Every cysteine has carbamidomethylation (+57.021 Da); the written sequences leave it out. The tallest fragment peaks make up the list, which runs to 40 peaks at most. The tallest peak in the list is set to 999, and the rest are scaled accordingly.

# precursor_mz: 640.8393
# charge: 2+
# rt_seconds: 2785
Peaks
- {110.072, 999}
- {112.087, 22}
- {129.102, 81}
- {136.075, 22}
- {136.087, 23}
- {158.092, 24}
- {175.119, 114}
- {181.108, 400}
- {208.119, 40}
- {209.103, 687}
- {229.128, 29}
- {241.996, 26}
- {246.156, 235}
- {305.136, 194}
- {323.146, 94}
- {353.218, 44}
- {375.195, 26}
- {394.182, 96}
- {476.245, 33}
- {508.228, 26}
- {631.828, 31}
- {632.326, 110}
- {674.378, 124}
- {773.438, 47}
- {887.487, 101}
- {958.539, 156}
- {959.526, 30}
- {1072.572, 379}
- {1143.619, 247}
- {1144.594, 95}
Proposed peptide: HANANVVVTEAR (prob. 99%)
Modifications: none
Chemical formula: C53H89N19O18
Monoisotopic mass: 1279.6633 Da
Precursor mass error: +0.6 ppm
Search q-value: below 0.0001
Protein's organism: Glycine max
Neutral mass: 1279.664 Da
Fragment annotation: 175.119 is y1 | 246.156 is y2 | 375.195 is y3 | 476.245 is y4 | 674.378 is y6 | 773.438 is y7 | 887.487 is y8 | 958.539 is y9 | 1072.572 is y10 | 1143.619 is y11 | 209.103 is b2 | 323.146 is b3 | 394.182 is b4 | 508.228 is b5 | 158.092 is y1-NH3 | 229.128 is y2-NH3 | 305.136 is b3-H2O | 181.108 is a2 | 631.828 is precursor-H2O 2+ | 632.326 is precursor-NH3 2+ | 110.072 is H immonium | 112.087 is R-NH3 immonium

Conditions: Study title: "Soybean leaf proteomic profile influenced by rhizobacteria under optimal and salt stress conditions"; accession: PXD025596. Origin (species): Glycine max. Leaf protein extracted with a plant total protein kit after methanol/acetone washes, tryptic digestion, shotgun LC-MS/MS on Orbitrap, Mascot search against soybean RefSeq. Recorded for this sample: material: leaf; setting: growth chamber, vermiculite; time: 28 days after planting. Protein cleavage by trypsin. These spectra were measured on Q Exactive HF.